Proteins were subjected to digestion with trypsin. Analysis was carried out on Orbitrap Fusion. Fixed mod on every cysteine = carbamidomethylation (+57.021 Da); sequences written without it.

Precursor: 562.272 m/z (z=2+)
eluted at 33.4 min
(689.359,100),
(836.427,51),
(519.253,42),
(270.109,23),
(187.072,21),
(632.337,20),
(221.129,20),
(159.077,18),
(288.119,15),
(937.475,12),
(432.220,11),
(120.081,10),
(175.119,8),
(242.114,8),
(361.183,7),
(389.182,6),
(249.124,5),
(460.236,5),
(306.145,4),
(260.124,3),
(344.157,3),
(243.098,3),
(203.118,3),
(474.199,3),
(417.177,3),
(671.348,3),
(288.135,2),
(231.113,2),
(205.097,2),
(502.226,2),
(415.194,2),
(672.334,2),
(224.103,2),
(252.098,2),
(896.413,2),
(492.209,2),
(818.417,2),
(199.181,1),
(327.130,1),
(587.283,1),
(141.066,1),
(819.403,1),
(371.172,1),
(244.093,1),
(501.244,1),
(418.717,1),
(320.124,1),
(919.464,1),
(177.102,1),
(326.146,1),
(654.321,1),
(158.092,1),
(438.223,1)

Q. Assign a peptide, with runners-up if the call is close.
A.
- DATFGLSAGER - 99%

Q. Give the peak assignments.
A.
y1 175.119
y3 361.183
y4 432.220
y5 519.253
y6 632.337
y7 689.359
y8 836.427
y8^2 418.717
y9 937.475
b2 187.072
b3 288.119
b5 492.209
y1-NH3 158.092
y3-NH3 344.157
y4-NH3 415.194
y5-H2O 501.244
y5-NH3 502.226
y7-H2O 671.348
y7-NH3 672.334
y8-H2O 818.417
y8-NH3 819.403
y9-H2O 919.464
y9-H2O^2 460.236
b3-H2O 270.109
b4-H2O 417.177
b5-H2O 474.199
b6-H2O 587.283
a2 159.077
a3 260.124
internal FG-CO 177.102
internal FG 205.097
internal TF-CO 221.129
internal TF-H2O 231.113
internal TF 249.124
internal TFG-H2O 288.135
internal TFG 306.145
imm(F) 120.081

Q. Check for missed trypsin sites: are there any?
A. No site was missed.

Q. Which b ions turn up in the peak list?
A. b2, b3 and b5.

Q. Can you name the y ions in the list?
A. y1, y3, y4, y5, y6, y7, y8 and y9.

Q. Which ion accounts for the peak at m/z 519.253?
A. For m/z 519.253, the assignment is y5: the last 5 residues (SAGER), charge 1+.